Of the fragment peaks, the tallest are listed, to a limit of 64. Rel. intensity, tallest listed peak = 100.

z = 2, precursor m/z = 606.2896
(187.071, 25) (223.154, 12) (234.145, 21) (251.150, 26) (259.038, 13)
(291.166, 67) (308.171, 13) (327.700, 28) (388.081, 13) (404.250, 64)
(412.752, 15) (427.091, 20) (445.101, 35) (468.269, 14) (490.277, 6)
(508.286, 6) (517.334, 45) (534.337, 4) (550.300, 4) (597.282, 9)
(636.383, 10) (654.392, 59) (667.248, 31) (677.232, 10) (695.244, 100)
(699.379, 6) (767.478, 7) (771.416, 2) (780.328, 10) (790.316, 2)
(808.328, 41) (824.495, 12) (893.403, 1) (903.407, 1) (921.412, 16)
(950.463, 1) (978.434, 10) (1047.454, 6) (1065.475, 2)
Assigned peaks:
- y2, 234.145
- y3, 291.166
- y4, 404.250
- y5, 517.334
- y6, 654.392
- y6++, 327.700
- y7, 767.478
- y8, 824.495
- y8++, 412.752
- b2, 259.038
- b3, 388.081
- b4, 445.101
- b6, 695.244
- b7, 808.328
- b8, 921.412
- b9, 978.434
- b10, 1065.475
- y6-H2O, 636.383
- y9-H2O++, 468.269
- b4-H2O, 427.091
- b6-H2O, 677.232
- b7-H2O, 790.316
- b8-H2O, 903.407
- b10-H2O, 1047.454
- a6, 667.248
- parent-H2O++, 597.282
- internal EG, 187.071
- internal LH-CO, 223.154
- internal LH, 251.150
- internal GLH, 308.171
Top candidate: C(pyrocam)DEGLHLLGSK
How sure: 0.75
Lower-ranked matches: something unlisted (prob. 0.25)
Precursor neutral mass: 1210.565 Da

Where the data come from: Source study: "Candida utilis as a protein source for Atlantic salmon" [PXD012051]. The analysed material came from Salmo salar. Sample details: material: blood plasma. Digestion of the proteins employed trypsin. Tandem mass spectra were obtained on Q Exactive.